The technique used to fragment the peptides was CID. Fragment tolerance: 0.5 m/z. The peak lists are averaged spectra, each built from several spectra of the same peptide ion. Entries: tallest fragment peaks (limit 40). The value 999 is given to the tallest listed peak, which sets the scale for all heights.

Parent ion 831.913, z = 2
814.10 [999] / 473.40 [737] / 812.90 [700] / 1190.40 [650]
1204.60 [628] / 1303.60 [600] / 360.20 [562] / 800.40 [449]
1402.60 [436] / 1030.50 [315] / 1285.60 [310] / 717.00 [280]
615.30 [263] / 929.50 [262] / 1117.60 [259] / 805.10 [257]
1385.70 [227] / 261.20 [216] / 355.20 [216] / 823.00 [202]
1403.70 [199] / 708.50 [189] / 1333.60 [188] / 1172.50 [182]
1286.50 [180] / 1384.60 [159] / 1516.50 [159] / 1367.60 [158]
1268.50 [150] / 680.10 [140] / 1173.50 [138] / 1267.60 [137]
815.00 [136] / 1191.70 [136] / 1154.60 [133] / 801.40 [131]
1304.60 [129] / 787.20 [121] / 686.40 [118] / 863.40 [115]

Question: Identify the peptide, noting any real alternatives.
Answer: TEVESSTENNVIVNK (confident)

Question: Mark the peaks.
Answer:
261.20	y2
360.20	y3
473.40	y4
615.30	b6-18
686.40	y6
717.00	y13^2
800.40	y7
801.40	y7 iso1
823.00	parent-18^2
863.40	b8
929.50	y8
1030.50	y9
1117.60	y10
1172.50	b11-18
1190.40	b11
1204.60	y11
1285.60	b12-18
1286.50	b12-18 iso1
1303.60	b12
1304.60	b12 iso1
1333.60	y12
1384.60	b13-18
1385.70	b13-17
1402.60	b13
1403.70	b13 iso1

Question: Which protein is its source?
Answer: KRR1 small subunit processome component homolog (mis3, O74777), residues 2 to 16.

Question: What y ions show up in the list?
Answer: y2, y3, y4, y6, y7, y8, y9, y10, y11, y12 and y13.